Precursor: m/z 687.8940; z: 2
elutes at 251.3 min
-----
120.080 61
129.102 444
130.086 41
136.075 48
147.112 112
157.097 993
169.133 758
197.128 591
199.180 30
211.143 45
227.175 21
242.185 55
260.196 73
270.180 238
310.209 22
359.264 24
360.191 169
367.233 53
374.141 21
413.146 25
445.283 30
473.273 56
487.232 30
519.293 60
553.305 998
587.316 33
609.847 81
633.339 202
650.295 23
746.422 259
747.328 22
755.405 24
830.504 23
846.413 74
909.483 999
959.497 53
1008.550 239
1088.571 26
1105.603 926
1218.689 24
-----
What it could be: {"[+43.0058]-LLPVYLNC[+57.0215]VLK": 0.99}
PTMs: carbamylation on the N-terminus and carbamidomethylation on C8
Formula: C64H107N15O16S
Bonds covered: 10 of 10
Protein: Protein transport protein Sec24C (SEC24C, P53992)
Species: Homo sapiens
Neutral mass: 1373.773 Da
Fragment ions: 909.483 = y7; 553.305 = y9++; 157.097 = b1; 1105.603 = y9; 169.133 = int(PV-CO); 197.128 = int(PV); 129.102 = a1; 746.422 = y6; 1008.550 = y8; 270.180 = b2; 633.339 = y5; 360.191 = int(PVY); 147.112 = y1; 609.847 = y10++; 260.196 = y2; 519.293 = y4; 473.273 = int(LPVY); 242.185 = a2; 367.233 = b3; 136.075 = imm(Y); 211.143 = int(LP); 130.086 = y1-NH3; 587.316 = int(PVYLN); 487.232 = int(LNC[+57.0215]V); 1088.571 = y9-NH3; 359.264 = y3; 1218.689 = y10; 310.209 = int(LPV)

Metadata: The biological source of the sample is Homo sapiens. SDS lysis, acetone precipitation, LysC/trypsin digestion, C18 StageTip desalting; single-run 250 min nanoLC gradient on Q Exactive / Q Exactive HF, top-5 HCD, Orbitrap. Experimental condition: material: cell line; strain: 59M. Proteins were digested with trypsin. Fragmentation = HCD.